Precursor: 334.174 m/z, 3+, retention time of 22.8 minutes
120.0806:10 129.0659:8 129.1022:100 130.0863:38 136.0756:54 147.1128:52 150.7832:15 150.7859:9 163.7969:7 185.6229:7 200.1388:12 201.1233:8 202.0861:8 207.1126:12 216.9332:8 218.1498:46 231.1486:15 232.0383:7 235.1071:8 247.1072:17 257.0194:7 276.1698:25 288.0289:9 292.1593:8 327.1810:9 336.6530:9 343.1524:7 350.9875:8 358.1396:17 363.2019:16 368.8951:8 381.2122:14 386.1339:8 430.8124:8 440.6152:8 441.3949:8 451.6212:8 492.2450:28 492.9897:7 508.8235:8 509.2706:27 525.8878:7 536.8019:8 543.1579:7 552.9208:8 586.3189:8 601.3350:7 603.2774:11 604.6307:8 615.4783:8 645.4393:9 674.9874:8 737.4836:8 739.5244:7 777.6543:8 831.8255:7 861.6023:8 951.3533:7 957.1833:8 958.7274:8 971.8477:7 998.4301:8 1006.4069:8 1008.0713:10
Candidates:
* KFSEQYAK, 99%
Modified residues: none | Share of listed intensity explained: 51% | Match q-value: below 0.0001 | From protein: Ferredoxin-thioredoxin reductase catalytic chain, chloroplastic (CHLRE_03g193950v5, A8IWK2) | Residues: 44-51 | Precursor neutral mass: 999.500 Da | Residues the ladder does not order: K1-F2
Ion assignments: y1 (147.1128); y2 (218.1498); y3 (381.2122); y4 (509.2706); b2 (276.1698); b3 (363.2019); b4 (492.2450); y1-H2O (129.1022); y1-NH3 (130.0863); y2-H2O (200.1388); y2-NH3 (201.1233); b5-NH3 (603.2774); imm. F (120.0806); imm. Y (136.0756)

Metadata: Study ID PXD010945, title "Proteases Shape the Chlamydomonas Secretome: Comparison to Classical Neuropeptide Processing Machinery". The sample was sourced from Chlamydomonas reinhardtii. Recorded for this sample: material: soluble secretome of mating gametes; extract: SDS-PAGE gel slice, tryptic digest. Proteins were subjected to digestion with trypsin. Spectrometer: Orbitrap Fusion.